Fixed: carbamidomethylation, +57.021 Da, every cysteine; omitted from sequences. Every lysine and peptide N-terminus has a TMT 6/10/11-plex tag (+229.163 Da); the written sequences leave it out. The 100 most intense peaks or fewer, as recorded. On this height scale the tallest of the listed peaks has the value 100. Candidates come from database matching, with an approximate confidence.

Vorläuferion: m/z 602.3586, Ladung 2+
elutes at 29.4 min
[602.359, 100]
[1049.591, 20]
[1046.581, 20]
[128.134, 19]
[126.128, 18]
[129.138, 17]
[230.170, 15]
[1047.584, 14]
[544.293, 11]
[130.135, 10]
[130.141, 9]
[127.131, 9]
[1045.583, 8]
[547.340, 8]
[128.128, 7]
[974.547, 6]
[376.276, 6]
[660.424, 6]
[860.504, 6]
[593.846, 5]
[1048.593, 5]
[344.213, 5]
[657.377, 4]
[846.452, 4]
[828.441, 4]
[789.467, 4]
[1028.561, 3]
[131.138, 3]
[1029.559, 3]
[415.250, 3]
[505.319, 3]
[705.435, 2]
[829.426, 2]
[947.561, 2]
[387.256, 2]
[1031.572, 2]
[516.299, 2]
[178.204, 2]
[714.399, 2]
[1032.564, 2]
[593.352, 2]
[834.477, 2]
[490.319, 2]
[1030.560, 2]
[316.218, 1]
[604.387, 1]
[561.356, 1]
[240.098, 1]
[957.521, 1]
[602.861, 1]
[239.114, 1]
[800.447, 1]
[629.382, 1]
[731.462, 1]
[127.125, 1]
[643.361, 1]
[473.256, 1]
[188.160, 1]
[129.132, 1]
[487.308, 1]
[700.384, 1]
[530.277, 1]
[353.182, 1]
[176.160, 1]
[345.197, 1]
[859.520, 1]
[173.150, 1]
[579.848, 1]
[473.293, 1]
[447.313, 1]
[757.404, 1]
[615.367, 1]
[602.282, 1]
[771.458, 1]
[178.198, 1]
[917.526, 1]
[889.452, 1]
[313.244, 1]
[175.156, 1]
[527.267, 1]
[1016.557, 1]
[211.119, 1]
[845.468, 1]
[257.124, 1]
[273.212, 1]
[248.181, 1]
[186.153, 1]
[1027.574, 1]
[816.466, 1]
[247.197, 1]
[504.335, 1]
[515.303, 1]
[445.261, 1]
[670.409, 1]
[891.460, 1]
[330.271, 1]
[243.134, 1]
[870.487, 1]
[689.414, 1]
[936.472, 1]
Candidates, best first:
1. GGEGLGQK	good
Error: +0.1 ppm
Backbone bonds with an ion: 7 of 7
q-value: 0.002
Protein match: E3 ubiquitin-protein ligase RNF213 (Rnf213, E9Q555)
Taxon: Mus musculus
Interpreted peaks: 376.276 = y1; 504.335 = y2; 561.356 = y3; 731.462 = y5; 860.504 = y6; 917.526 = y7; 344.213 = b2; 473.256 = b3; 530.277 = b4; 643.361 = b5; 700.384 = b6; 828.441 = b7; 487.308 = y2-NH3; 316.218 = a2; 445.261 = a3; 615.367 = a5; 800.447 = a7; 593.352 = parent-H2O(2+); 593.846 = parent-NH3(2+); 602.359 = parent(2+); 230.170 = cleaved tag; 126.128 = tag reporter; 127.125 = tag reporter; 127.131 = tag reporter; 128.128 = tag reporter; 128.134 = tag reporter; 129.132 = tag reporter; 129.138 = tag reporter; 130.135 = tag reporter; 130.141 = tag reporter; 131.138 = tag reporter; 602.861 = parent(2+) iso1
Looks chimeric with: NAEIGNK (2+, m/z 602.36): 415.250 = b2; 490.319 = y2; 544.293 = b3; 547.340 = y3; 657.377 = b4; 660.424 = y4; 714.399 = b5; 789.467 = y5

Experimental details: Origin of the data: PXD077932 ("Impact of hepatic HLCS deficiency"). Organism(s): Mus musculus. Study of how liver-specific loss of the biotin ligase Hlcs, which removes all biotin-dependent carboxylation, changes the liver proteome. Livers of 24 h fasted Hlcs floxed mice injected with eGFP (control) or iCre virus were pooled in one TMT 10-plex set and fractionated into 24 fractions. Recorded for this sample: run type: fraction series; material: liver; genotype: Hlcs floxed; time: 24 h fasted; tmt mix: eGFP-injected control and iCre-injected Hlcs liver knockout; fraction: 13. Protease used: trypsin. Acquired on Orbitrap Fusion Lumos with HCD.